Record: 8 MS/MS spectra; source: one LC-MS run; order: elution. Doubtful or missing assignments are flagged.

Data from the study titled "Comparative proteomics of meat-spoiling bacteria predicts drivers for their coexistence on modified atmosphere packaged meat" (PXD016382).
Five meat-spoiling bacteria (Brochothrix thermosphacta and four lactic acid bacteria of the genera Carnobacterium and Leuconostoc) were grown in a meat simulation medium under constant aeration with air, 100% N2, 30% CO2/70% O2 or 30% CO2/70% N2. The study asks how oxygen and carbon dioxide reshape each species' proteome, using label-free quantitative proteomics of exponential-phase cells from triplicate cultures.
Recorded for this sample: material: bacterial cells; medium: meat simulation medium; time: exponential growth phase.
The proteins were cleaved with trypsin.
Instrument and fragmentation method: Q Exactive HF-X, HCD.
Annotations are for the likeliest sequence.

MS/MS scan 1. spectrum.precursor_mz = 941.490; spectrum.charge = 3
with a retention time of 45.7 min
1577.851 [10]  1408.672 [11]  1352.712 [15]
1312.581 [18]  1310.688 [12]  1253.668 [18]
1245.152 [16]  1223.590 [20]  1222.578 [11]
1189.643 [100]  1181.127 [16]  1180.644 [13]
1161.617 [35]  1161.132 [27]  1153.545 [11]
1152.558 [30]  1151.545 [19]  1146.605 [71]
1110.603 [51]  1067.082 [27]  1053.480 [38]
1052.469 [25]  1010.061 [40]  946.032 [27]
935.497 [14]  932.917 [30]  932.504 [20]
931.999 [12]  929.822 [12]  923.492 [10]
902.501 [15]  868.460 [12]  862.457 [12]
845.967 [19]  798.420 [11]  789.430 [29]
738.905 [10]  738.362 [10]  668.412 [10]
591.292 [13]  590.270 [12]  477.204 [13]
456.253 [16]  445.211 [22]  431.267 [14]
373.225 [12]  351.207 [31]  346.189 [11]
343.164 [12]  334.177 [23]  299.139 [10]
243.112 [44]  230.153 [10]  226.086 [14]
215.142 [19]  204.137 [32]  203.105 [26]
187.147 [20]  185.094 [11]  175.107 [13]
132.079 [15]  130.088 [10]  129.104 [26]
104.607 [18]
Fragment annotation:
m/z 175.11: a2
m/z 185.09: b2-H2O
m/z 203.11: b2
m/z 243.11: internal NGA
m/z 299.14: b3-H2O
m/z 445.21: b4
m/z 738.91: y13^2
m/z 789.43: y14^2
m/z 845.97: y15^2
m/z 946.03: y17^2
m/z 1010.06: y19^2
m/z 1067.08: y20^2
m/z 1110.60: y21^2
m/z 1146.61: y10
m/z 1161.13: y22^2
m/z 1181.13: y23-NH3^2
m/z 1189.64: y23^2
m/z 1245.15: y24-NH3^2
m/z 1253.67: y24^2
m/z 1310.69: y25^2
m/z 1352.71: y26-NH3^2
m/z 1577.85: y14
Sequence: TTNQGTSNGASLITTTKPNSVVAEQFR - secure, 99%
Molecular formula: C118H196N36O44
Share of listed intensity explained: 46%
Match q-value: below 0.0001
Order taken from the database: G9-A10, S11-L12, T15-K17, P18-R27

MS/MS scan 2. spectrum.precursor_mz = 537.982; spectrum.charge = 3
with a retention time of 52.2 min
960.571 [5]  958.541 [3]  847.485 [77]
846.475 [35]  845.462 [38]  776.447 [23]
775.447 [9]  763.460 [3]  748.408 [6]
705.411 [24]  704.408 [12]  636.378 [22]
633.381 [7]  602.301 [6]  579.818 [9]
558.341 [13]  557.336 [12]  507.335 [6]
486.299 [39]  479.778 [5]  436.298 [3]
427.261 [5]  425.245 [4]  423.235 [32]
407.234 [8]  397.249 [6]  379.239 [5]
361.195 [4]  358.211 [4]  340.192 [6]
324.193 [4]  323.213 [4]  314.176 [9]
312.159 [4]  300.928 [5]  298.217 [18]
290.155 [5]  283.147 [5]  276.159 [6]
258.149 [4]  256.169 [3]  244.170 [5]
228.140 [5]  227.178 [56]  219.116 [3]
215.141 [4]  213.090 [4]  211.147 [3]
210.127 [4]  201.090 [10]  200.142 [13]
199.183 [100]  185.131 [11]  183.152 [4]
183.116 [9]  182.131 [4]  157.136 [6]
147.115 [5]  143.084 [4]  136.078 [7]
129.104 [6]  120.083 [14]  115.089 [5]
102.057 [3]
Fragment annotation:
m/z 102.06: imm E
m/z 120.08: imm F
m/z 129.10: y1-H2O
m/z 147.12: y1
m/z 200.14: a2
m/z 210.13: b2-H2O
m/z 228.14: b2
m/z 244.17: y2
m/z 314.18: internal LAE
m/z 323.21: b3-H2O
m/z 324.19: b3-NH3
m/z 340.19: internal EIP
m/z 358.21: y3
m/z 423.24: y7^2
m/z 427.26: internal LLAE
m/z 436.30: b4-H2O
m/z 479.78: y8^2
m/z 507.34: b5-H2O
m/z 579.82: y10^2
m/z 602.30: internal PDFKN
m/z 633.38: y5
m/z 636.38: b6-H2O
m/z 748.41: y6
m/z 845.46: y7
m/z 958.54: y8
Sequence: QVLLAEIPDFKNPK - secure, 99%
Molecular formula: C75H122N18O21
Share of listed intensity explained: 29%
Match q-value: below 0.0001
Order taken from the database: Q1-V2, A5-E6, F10-K11
Apparently also in the isolation window: LLAAFAPIEK (2+), giving b2 227.18, y2 276.16, b3 298.22, y4 486.30, y5 557.34, y6 704.41, y7 775.45

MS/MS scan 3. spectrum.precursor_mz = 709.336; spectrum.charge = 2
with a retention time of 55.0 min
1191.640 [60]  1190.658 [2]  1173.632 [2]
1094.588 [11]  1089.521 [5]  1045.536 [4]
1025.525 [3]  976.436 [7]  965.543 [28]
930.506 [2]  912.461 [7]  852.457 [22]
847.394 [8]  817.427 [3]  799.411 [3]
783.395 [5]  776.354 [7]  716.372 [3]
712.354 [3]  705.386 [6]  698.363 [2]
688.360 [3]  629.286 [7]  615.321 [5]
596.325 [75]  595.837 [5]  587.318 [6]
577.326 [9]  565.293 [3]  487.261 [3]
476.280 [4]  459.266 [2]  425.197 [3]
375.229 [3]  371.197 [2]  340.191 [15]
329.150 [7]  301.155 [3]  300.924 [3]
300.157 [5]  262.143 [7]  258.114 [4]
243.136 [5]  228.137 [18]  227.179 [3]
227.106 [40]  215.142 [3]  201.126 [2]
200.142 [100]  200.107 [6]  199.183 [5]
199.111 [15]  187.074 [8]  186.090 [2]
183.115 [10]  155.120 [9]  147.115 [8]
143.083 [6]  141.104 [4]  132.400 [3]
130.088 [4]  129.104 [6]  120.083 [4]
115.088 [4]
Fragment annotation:
m/z 115.09: a2
m/z 120.08: imm F
m/z 129.10: y1-H2O
m/z 130.09: y1-NH3
m/z 143.08: b2
m/z 147.12: y1
m/z 200.11: b3
m/z 301.16: a4
m/z 329.15: b4
m/z 425.20: y3
m/z 629.29: y5
m/z 712.35: y6-CH4SO
m/z 776.35: y6
m/z 783.40: y7-CH4SO
m/z 847.39: y7
m/z 976.44: y8
m/z 1025.53: y9-CH4SO
m/z 1089.52: y9
Sequence: AAGELEAFGFM(ox)MK - uncertain, 45% / AAGELEAFGFMM(ox)K - uncertain, 40%
These differ only in where the modification sits.
Apparently also in the isolation window: NIPEIFQTTIDK (2+), giving b2 228.14, y2 262.14, y3 375.23, y4 476.28, y5 577.33, y6 705.39, y7 852.46, y8 965.54, y9 1094.59, y10 1191.64

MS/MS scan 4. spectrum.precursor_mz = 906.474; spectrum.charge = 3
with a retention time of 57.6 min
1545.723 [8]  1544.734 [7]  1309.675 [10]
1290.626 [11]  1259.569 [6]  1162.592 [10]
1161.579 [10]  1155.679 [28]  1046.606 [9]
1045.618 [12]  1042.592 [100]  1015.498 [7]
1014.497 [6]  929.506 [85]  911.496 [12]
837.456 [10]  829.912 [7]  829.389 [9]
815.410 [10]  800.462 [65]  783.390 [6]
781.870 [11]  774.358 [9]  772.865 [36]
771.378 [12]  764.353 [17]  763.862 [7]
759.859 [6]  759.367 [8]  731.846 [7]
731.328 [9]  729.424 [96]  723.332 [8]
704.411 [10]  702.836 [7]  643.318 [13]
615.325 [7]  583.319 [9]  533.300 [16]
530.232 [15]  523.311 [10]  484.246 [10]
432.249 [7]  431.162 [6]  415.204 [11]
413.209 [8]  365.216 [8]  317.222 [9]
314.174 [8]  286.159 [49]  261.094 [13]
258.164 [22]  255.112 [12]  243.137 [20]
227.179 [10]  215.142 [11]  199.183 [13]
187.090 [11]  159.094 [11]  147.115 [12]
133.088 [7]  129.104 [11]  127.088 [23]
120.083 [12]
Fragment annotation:
m/z 120.08: imm F
m/z 129.10: y1-H2O
m/z 147.12: y1
m/z 159.09: imm W
m/z 199.18: internal II-CO
m/z 215.14: internal TI
m/z 227.18: internal II
m/z 243.14: internal IE
m/z 258.16: a2
m/z 286.16: b2
m/z 314.17: internal IEA
m/z 317.22: y3
m/z 365.22: y7^2
m/z 413.21: internal PVTD
m/z 415.20: b3
m/z 431.16: internal WED
m/z 432.25: y4
m/z 484.25: internal PVTDA
m/z 530.23: b4
m/z 533.30: y5
m/z 583.32: internal PVTDAV
m/z 615.33: a5
m/z 643.32: b5
m/z 702.84: b11^2
m/z 729.42: y7
m/z 771.38: b6
m/z 772.87: b13-H2O^2
m/z 781.87: b13^2
m/z 800.46: y8
m/z 911.50: y9-H2O
m/z 929.51: y9
m/z 1014.50: b8
m/z 1015.50: b8 M+1
m/z 1042.59: y10
m/z 1155.68: y11
m/z 1161.58: b9
m/z 1162.59: b9 M+1
m/z 1290.63: b10
m/z 1309.68: y23^2
m/z 1544.73: b13-H2O
Sequence: VWEDIQKDFENGTIIEAPVTDAVK - secure, 99%
Molecular formula: C122H189N29O41
Share of listed intensity explained: 78%
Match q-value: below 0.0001
Order taken from the database: K7-D8, G12-T13, P18-V19, A22-V23

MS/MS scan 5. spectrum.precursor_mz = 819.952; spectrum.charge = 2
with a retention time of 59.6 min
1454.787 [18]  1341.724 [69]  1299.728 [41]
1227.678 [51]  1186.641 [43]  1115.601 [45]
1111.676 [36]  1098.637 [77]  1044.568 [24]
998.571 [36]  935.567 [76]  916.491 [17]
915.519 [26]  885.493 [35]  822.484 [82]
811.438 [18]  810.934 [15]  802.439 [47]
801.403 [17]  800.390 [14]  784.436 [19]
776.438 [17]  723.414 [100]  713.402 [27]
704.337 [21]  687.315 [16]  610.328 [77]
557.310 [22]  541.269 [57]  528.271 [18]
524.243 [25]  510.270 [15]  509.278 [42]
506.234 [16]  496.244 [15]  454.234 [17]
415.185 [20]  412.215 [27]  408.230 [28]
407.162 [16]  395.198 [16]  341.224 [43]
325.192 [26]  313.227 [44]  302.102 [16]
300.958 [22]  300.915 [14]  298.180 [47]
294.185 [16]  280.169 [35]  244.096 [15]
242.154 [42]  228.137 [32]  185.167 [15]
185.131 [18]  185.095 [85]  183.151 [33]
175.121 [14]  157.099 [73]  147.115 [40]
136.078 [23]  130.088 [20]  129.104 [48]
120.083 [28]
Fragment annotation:
m/z 120.08: imm F
m/z 129.10: y1-H2O
m/z 130.09: y1-NH3
m/z 136.08: imm Y
m/z 147.12: y1
m/z 157.10: a2
m/z 185.10: b2
m/z 228.14: internal LN
m/z 244.10: internal NE
m/z 280.17: b3-H2O
m/z 294.19: y2
m/z 298.18: b3
m/z 325.19: internal PLN
m/z 395.20: b4-NH3
m/z 407.16: internal NEY
m/z 408.23: y3
m/z 454.23: internal PLNE
m/z 509.28: y4
m/z 524.24: b5-NH3
m/z 541.27: b5
m/z 610.33: y5
m/z 687.32: b6-NH3
m/z 704.34: b6
m/z 723.41: y6
m/z 776.44: y13^2
m/z 800.39: b7-NH3
m/z 811.44: precursor-NH3^2
m/z 822.48: y7
m/z 916.49: b8
m/z 935.57: y8
m/z 1098.64: y9
m/z 1227.68: y10
m/z 1341.72: y11
Sequence: SPLNEYLVLTTNFK - secure, 99%
Molecular formula: C76H119N17O23
Share of listed intensity explained: 62%
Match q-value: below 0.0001
Order taken from the database: none
Apparently also in the isolation window: LAGVLAAELGEDVALAK (2+), giving b2 185.13, b3 242.15, b4 341.22, y8 802.44, y10 1044.57, y12 1186.64, y13 1299.73

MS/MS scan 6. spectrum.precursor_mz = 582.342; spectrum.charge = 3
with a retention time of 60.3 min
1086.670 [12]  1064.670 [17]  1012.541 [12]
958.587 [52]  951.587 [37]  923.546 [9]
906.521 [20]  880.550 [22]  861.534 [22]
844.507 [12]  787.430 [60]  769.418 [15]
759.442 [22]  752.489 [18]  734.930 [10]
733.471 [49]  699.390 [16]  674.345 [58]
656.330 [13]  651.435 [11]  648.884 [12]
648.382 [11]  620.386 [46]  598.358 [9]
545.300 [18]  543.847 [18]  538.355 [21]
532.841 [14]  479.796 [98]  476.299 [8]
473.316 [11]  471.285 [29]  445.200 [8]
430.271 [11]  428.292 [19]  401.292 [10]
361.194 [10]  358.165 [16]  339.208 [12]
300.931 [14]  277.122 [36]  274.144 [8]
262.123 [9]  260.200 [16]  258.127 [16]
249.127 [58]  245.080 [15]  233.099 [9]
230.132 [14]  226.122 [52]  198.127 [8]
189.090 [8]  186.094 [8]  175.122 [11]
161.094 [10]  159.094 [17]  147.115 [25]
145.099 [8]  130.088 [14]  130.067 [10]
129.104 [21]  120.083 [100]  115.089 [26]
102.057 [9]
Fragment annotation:
m/z 102.06: imm E
m/z 120.08: imm F
m/z 129.10: y1-H2O
m/z 130.09: y1-NH3
m/z 147.12: y1
m/z 159.09: b3^2
m/z 161.09: internal TS-CO
m/z 189.09: internal TS
m/z 198.13: internal PQ-CO
m/z 226.12: internal PQ
m/z 245.08: internal DE
m/z 260.20: y2
m/z 262.12: internal FN
m/z 339.21: internal LPQ
m/z 358.17: internal IDE
m/z 361.19: internal FNV
m/z 430.27: b4
m/z 445.20: internal SIDE
m/z 471.29: y8-NH3^2
m/z 473.32: y4
m/z 479.80: y8^2
m/z 545.30: b5
m/z 620.39: y5
m/z 656.33: b6-H2O
m/z 674.35: b6
m/z 699.39: internal PQIFNV
m/z 733.47: y6
m/z 769.42: b7-H2O
m/z 787.43: b7
m/z 844.51: y7-NH3
m/z 861.53: y7
m/z 958.59: y8
m/z 1012.54: b9
Sequence: KTSIDELPQIFNVLK - secure, 99%
Molecular formula: C80H133N19O24
Share of listed intensity explained: 63%
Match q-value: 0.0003
Order taken from the database: K1-S3, N12-V13

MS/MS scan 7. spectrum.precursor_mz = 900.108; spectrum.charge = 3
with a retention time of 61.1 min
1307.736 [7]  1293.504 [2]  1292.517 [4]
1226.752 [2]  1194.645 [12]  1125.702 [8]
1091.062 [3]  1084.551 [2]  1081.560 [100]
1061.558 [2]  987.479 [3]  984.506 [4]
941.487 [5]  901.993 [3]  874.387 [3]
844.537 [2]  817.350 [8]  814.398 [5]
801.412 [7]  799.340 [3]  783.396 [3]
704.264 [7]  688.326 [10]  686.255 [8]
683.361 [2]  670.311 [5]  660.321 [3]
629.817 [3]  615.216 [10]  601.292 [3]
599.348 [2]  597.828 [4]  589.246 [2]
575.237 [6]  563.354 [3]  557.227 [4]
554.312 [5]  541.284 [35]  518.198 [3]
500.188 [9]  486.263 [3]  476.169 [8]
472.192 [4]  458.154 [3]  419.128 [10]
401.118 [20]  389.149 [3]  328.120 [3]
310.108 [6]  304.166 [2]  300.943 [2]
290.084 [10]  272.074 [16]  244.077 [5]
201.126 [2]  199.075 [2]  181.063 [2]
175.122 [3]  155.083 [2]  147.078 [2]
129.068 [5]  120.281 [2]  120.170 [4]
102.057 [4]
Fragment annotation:
m/z 102.06: a1
m/z 155.08: internal PG
m/z 175.12: y1
m/z 201.13: internal IS
m/z 272.07: b2-H2O
m/z 290.08: b2
m/z 304.17: y2
m/z 401.12: b3-H2O
m/z 419.13: b3
m/z 500.19: b4-H2O
m/z 518.20: b4
m/z 541.28: y9^2
m/z 554.31: y4
m/z 597.83: y10^2
m/z 615.22: b5-H2O
m/z 683.36: y5
m/z 686.26: b6-H2O
m/z 704.26: b6
m/z 799.34: b7-H2O
m/z 814.40: y6
m/z 817.35: b7
m/z 941.49: y17^2
m/z 984.51: y8
m/z 1081.56: y9
m/z 1091.06: y20^2
m/z 1194.65: y10
m/z 1292.52: b12
m/z 1307.74: y11
Sequence: EC(cam)EVDAISDGTDVLIPGIMEHIER - secure, 99%
Molecular formula: C113H184N30O42S2
Share of listed intensity explained: 69%
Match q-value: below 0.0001
Order taken from the database: E1-C2, D5-A6, S8-D12, G17-I18, H21-I22

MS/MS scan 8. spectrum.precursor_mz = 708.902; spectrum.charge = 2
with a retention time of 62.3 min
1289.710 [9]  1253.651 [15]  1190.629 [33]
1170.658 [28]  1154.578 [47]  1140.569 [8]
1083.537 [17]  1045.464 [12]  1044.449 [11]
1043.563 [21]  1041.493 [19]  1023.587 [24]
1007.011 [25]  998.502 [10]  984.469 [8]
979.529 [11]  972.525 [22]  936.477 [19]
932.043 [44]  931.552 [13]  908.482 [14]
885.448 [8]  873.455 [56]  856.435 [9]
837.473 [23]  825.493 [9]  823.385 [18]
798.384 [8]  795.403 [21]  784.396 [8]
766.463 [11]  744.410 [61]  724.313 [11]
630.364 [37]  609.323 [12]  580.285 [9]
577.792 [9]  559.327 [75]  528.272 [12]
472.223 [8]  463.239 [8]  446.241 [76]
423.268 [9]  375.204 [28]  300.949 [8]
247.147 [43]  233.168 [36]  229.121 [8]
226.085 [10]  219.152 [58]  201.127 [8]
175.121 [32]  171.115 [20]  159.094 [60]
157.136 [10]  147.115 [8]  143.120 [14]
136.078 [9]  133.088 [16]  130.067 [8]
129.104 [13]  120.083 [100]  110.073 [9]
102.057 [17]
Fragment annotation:
m/z 102.06: imm E
m/z 120.08: imm F
m/z 129.10: y1-H2O
m/z 136.08: imm Y
m/z 147.12: y1
m/z 219.15: a2
m/z 247.15: b2
m/z 423.27: y3
m/z 463.24: b4-H2O
m/z 1023.59: y9
m/z 1170.66: y10
Sequence: VFFSVATLEYLK - probable, 90%
Molecular formula: C70H105N13O18
Share of listed intensity explained: 22%
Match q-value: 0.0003
Order taken from the database: V1-F2, S4-E9, Y10-L11